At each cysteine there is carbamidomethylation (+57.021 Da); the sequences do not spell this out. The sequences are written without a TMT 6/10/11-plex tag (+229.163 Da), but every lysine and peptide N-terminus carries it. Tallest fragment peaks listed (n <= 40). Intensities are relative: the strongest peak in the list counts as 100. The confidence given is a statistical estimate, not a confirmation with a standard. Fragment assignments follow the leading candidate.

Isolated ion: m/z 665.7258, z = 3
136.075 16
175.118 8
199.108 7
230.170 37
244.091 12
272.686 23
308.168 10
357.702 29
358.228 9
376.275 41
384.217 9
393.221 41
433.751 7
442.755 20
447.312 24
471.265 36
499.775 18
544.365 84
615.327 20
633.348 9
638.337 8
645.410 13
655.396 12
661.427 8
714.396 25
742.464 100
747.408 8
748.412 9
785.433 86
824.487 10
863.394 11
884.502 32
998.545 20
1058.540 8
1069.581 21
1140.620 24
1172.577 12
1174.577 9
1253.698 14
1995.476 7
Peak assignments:
y1 +K	376.275
y2 +A	447.312
y3 +P	544.365
y3++	272.686
y4 +T	645.410
y5 +P	742.464
b1 +Q	358.228
b3 +QE	615.327
b4 +V	714.396
b5 +A	785.433
b6 +V	884.502
b8 +GG	998.545
b9 +A	1069.581
b10 +A	1140.620
b11 +L	1253.698
PT internal	199.108
tag ion	230.170
Likeliest peptide: QQEVAVGGAALPTPAK (very high, 99%)
Cleavages seen: 13 of 15; Protein: Acyl-CoA binding domain containing 3 (ACBD3, A0ABI7WT68); Residues: 307-322; Neutral mass: 1994.156 Da; Residues whose order the peaks leave open: Q2-E3

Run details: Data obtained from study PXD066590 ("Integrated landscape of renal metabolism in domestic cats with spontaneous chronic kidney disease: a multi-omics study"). The sample originates from Felis catus. Recorded for this sample: material: kidney cortex. The proteins were cleaved with trypsin. Spectra were acquired on Orbitrap Fusion Lumos.